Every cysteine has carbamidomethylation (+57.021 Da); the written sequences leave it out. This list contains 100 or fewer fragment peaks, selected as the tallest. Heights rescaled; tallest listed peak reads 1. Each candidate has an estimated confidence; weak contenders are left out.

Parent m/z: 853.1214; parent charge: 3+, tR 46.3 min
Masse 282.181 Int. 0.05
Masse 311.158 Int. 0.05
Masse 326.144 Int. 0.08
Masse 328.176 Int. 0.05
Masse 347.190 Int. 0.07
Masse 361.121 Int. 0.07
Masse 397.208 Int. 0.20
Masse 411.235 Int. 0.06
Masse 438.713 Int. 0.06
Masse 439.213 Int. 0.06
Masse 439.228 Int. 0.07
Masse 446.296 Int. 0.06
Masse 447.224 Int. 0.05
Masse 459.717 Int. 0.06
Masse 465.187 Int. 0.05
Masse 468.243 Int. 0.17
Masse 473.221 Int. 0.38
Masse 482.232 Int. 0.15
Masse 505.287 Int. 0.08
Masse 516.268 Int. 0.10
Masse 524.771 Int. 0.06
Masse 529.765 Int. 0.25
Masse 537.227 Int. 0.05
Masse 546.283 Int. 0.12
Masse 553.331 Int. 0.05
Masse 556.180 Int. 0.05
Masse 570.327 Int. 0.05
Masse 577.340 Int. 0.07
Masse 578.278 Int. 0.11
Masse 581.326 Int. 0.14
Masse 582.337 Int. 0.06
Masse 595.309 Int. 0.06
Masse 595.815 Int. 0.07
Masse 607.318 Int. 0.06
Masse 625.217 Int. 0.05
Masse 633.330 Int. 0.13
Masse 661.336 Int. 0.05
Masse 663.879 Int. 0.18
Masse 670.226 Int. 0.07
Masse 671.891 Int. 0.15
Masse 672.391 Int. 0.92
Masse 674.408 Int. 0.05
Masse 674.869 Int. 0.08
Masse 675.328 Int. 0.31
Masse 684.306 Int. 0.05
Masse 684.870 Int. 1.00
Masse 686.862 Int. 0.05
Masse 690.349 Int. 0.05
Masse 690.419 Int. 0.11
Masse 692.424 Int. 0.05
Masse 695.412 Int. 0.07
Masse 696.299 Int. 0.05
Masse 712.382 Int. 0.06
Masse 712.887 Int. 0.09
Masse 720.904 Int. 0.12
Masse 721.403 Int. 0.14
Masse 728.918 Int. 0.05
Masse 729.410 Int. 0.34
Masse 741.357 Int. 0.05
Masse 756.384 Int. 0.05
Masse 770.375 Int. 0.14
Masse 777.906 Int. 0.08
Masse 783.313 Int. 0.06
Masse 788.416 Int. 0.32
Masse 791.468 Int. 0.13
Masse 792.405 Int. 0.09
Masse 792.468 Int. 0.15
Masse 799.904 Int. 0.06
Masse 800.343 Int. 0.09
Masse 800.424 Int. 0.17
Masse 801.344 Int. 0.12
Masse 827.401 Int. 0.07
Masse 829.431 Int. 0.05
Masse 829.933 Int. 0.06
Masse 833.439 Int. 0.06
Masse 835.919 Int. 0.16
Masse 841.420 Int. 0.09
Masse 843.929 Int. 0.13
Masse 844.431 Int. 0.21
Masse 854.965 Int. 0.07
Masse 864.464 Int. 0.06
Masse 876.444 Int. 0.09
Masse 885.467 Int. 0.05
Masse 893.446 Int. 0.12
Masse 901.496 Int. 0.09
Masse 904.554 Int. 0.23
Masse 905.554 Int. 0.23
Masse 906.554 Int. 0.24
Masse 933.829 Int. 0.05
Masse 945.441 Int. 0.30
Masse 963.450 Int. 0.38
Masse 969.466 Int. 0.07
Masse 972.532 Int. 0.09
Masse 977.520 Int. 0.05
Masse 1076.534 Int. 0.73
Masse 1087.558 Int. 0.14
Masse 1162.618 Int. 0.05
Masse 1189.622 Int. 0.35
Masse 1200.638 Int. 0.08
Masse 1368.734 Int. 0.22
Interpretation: RFSLEGGESIIPALDALIEQAAEK
Match confidence: 99%
Modified residues: none
Chemical formula: C113H185N29O38
Share of listed intensity explained: 45%
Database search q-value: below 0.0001
Peak labels:
ion	m/z
y3	347.190
y5	546.283
y6	675.328
y7	788.416
y8	901.496
y9	972.532
y10	1087.558
y11	1200.638
y13	1368.734
y13 2+	684.870
b5	633.330
b6	690.349
b8 2+	438.713
b9	963.450
b9 2+	482.232
b10	1076.534
b11	1189.622
b11 2+	595.309
b17 2+	885.467
b9-H2O	945.441
b9-H2O 2+	473.221
b10-H2O 2+	529.765
internal-IPA	282.181
internal-PALD	397.208
internal-PALDA	468.243
internal-PALDAL	581.326
b8 2+ isotope	439.213
b11 2+ isotope	595.815
Another precursor seems to contribute: DMNPNNIITLMSVLK [z=2] - y4 446.296, y6 690.419, y7 791.468, y8 904.554

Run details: The biological material was derived from Flavobacterium sp. F52. Sample details: strain: DSM2064 (UW101); material: whole cells; medium: minimal A medium with xyloglucan. The digesting enzyme was trypsin. What were the spectra measured on? Orbitrap Fusion.